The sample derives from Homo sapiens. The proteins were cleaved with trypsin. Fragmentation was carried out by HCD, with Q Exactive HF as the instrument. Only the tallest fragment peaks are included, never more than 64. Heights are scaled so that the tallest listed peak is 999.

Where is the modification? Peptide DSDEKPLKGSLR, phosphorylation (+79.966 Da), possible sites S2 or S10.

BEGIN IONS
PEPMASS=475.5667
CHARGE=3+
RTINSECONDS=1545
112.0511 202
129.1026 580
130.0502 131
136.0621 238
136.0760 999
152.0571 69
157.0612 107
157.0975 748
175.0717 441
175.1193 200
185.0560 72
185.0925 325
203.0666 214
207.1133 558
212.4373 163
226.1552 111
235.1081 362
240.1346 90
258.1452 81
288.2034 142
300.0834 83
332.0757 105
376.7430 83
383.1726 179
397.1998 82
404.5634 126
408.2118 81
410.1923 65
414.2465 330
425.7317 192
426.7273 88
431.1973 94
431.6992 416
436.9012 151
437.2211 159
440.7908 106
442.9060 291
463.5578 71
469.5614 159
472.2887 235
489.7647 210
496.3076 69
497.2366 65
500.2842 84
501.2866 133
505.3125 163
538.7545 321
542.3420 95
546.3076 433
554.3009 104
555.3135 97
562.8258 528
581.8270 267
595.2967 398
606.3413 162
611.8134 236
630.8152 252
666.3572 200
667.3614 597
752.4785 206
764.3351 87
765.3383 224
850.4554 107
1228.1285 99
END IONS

The ion evidence from b2 at 203.0666, y7^2+ at 425.7317 and y10^2+ at 611.8134 matches a modified S10 and not a modification on S2. S10 bears the modification, and the peptide is DSDEKPLKGS[+79.9663]LR.

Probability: 0.99
Fragment matches: y1 at 175.1193 | y2 at 288.2034 | y7 at 850.4554 | y7^2+ at 425.7317 | y9^2+ at 554.3009 | y10^2+ at 611.8134 | y10^3+ at 408.2118 | y11^3+ at 437.2211 | b2 at 203.0666 | y4-H3PO4 at 414.2465 | y5-H3PO4 at 542.3420 | y7-H3PO4 at 752.4785 | y7-H3PO4^2+ at 376.7430 | y8-H3PO4^2+ at 440.7908 | y9-H3PO4^2+ at 505.3125 | y10-H3PO4^2+ at 562.8258 | y11-H3PO4^2+ at 606.3413 | b2-H2O at 185.0560 | b3-H2O at 300.0834 | a2 at 175.0717 | parent-H3PO4^3+ at 442.9060 | parent-H2O^3+ at 469.5614